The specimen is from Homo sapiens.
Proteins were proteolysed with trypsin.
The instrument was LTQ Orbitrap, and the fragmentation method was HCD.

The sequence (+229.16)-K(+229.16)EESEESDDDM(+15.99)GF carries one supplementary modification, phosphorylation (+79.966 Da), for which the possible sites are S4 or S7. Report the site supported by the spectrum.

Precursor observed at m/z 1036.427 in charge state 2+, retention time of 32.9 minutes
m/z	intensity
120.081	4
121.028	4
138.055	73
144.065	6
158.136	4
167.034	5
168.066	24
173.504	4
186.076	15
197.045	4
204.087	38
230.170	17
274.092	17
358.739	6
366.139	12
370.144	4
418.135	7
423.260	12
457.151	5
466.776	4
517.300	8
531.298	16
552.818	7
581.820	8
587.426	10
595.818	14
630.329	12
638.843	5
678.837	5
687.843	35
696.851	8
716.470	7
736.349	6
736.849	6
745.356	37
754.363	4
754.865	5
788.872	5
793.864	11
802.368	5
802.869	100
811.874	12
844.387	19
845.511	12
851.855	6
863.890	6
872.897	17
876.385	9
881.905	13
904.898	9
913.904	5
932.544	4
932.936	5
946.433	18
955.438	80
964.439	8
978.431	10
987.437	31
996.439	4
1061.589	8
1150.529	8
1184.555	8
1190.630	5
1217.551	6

The position is S7, as in (+229.16)-K(+229.16)EESEES(+79.97)DDDM(+15.99)GF. b6++ at 595.818, b5 at 1061.589 and b6 at 1190.630 can be matched with the modification on S7, but not with it on S4.

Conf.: 0.99
Marked peaks:
- 370.144: y3
- 587.426: b1
- 716.470: b2
- 845.511: b3
- 932.544: b4
- 1061.589: b5
- 1190.630: b6
- 595.818: b6++
- 851.855: b10++
- 630.329: b7-H3PO4++
- 687.843: b8-H3PO4++
- 745.356: b9-H3PO4++
- 802.869: b10-H3PO4++
- 876.385: b11-H3PO4++
- 904.898: b12-H3PO4++
- 987.437: precursor-H3PO4++
- 120.081: Imm-F
- 230.170: cleaved tag